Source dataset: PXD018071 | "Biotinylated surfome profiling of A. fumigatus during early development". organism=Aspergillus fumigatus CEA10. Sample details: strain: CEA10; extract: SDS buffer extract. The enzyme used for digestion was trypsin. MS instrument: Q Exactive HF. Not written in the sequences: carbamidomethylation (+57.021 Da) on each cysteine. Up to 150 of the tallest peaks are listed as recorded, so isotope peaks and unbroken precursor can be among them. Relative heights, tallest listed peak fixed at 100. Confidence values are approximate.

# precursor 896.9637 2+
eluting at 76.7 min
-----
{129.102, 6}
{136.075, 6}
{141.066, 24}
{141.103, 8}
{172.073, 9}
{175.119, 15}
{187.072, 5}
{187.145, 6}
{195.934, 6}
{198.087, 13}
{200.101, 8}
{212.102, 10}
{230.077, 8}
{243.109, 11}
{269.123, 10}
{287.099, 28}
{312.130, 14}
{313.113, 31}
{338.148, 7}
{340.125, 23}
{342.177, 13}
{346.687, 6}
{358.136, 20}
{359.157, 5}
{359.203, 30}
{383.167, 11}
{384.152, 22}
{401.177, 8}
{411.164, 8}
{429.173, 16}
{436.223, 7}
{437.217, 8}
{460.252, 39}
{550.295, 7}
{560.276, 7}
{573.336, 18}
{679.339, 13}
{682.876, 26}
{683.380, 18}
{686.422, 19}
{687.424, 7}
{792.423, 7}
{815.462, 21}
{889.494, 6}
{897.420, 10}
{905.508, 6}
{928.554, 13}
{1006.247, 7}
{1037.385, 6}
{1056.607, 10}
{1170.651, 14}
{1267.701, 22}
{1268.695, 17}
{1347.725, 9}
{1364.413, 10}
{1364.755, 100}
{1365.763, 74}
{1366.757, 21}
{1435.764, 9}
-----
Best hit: GGGDAAPPNQLELITPSR
Probability correct: 0.99
Modified residues: none; Molecular formula: C76H125N23O27; Precursor mass error: +0.7 ppm; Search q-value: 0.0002; From protein: 5'-3' exoribonuclease 2 (rat1, Q8TFZ1); Residues: 462-479; Observed mass: 1791.913 Da
Peak assignments: 172.073 is b3 | 175.119 is y1 | 187.072 is internal DA | 212.102 is internal PN | 230.077 is internal GGD | 243.109 is internal NQ | 287.099 is b4 | 340.125 is b5-H2O | 342.177 is y3-NH3 | 358.136 is b5 | 359.203 is y3 | 401.177 is a6 | 411.164 is b6-H2O | 429.173 is b6 | 437.217 is internal PPNQ | 460.252 is y4 | 550.295 is internal PPNQL | 573.336 is y5 | 679.339 is internal PPNQLE | 682.876 is y12(2+) | 683.380 is y12(2+) isotope | 686.422 is y6 | 687.424 is y6 isotope | 815.462 is y7 | 928.554 is y8 | 1056.607 is y9 | 1170.651 is y10 | 1267.701 is y11 | 1268.695 is y11 isotope | 1347.725 is y12-NH3 | 1364.755 is y12 | 1365.763 is y12 isotope | 1366.757 is y12 2nd isotope